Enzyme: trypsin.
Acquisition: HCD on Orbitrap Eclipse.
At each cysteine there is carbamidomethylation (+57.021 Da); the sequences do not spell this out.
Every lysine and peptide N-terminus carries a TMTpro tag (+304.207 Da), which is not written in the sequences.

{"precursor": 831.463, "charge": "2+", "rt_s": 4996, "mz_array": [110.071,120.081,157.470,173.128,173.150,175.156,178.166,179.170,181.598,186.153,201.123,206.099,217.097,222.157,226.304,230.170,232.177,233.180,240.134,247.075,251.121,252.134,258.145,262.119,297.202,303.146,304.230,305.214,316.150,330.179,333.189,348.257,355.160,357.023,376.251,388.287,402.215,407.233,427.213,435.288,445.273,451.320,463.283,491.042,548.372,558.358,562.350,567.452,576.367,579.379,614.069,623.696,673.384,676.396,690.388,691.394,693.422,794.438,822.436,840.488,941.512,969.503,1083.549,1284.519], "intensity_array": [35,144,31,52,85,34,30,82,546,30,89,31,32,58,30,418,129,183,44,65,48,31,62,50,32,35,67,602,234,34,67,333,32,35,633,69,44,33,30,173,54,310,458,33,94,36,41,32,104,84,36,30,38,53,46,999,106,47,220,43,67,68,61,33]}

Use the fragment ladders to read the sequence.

Taking the precursor at m/z 831.463 with its charge of 2+, we get a neutral mass of 1660.911 Da.

y ladder (C-terminus first), start = water + proton (19.018):
y1 451.320: +432.302 = K(+304.21)
y2 579.379: +128.059 = Q
y3 693.422: +114.043 = N
y4 840.488: +147.066 = F
Subtract the last y ion from the whole peptide (MH+): 821.43 = a gap (residues unknown)

With a proton (1.007) as the starting point, the b ladder from the N-terminus reads:
b1 376.251: +375.244 = A with the terminal +304.21
b2 463.283: +87.032 = S
b3 576.367: +113.084 = L/I
b4 691.394: +115.027 = D
b5 822.436: +131.042 = M
b6 969.503: +147.067 = F
b7 1083.549: +114.046 = N
How far from the last b ion to MH+ minus water? 560.36 = a gap that could be K(+304.21) + Q

ASLDMFNQK matches; calculated mass 1660.910 Da. The steps do not tell L from I, so the letters chosen there are not shown by the ladders.

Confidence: 99%
Peak identities: [(451.320, "y1+"), (579.379, "y2+"), (693.422, "y3+"), (840.488, "y4+"), (376.251, "b1+"), (463.283, "b2+"), (576.367, "b3+"), (691.394, "b4+"), (822.436, "b5+"), (969.503, "b6+"), (1083.549, "b7+"), (562.350, "y2-NH3+"), (676.396, "y3-NH3+"), (445.273, "b2-H2O+"), (558.358, "b3-H2O+"), (673.384, "b4-H2O+"), (348.257, "a1+"), (435.288, "a2+"), (548.372, "a3+"), (794.438, "a5+"), (941.512, "a6+"), (173.128, "int SL-CO"), (201.123, "int SL"), (247.075, "int DM"), (262.119, "int FN"), (316.150, "int SLD"), (120.081, "imm. F"), (305.214, "cleaved tag")]